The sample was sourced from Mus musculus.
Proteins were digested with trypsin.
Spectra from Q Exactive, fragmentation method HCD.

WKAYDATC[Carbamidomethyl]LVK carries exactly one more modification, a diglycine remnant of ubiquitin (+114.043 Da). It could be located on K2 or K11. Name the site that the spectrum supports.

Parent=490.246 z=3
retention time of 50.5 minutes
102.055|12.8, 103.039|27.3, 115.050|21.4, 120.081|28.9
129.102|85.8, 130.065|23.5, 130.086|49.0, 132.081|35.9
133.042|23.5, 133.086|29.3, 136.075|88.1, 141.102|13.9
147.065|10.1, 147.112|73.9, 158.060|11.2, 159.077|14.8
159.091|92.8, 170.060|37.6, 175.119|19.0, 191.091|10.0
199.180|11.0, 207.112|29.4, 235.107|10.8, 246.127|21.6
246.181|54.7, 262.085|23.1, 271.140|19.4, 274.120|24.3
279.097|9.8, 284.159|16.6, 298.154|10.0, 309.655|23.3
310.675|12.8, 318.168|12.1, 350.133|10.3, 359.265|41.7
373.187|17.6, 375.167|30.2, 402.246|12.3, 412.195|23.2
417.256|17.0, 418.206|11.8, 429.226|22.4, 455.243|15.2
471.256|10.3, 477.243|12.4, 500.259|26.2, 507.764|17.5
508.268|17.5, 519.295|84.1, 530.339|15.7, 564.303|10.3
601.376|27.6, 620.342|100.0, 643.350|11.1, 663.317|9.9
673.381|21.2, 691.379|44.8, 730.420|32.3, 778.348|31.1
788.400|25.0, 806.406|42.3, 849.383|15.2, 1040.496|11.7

With the modification at K2, the peptide reads WK[GG]AYDATC[Carbamidomethyl]LVK. Ion(s) y1 at 147.112, y4 at 519.295 and y5 at 620.342: match for K2, no match for K11.

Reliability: very high, 99%
Fragment matches: y5 (620.342), immonium W (159.091), immonium Y (136.075), y1-18 (129.102), y4 (519.295), y1 (147.112), y2 (246.181), y1-17 (130.086), y6 (691.379), y7 (806.406), y3 (359.265), b5 (778.348), internal TC[Carbamidomethyl]L (375.167), internal AY-28 (207.112), b3 (500.259), y7-18 (788.400), internal C[Carbamidomethyl]L (274.120), immonium C(cam) (133.042), b2-17 (412.195), internal TC[Carbamidomethyl] (262.085), b2 (429.226), internal C[Carbamidomethyl]L-28 (246.127), internal C[Carbamidomethyl]LV (373.187), b6 (849.383), y5(2+) (310.675), internal K[GG]AY (477.243), y9 (1040.496), internal AY (235.107), internal AYD (350.133), b4 (663.317), internal YD (279.097)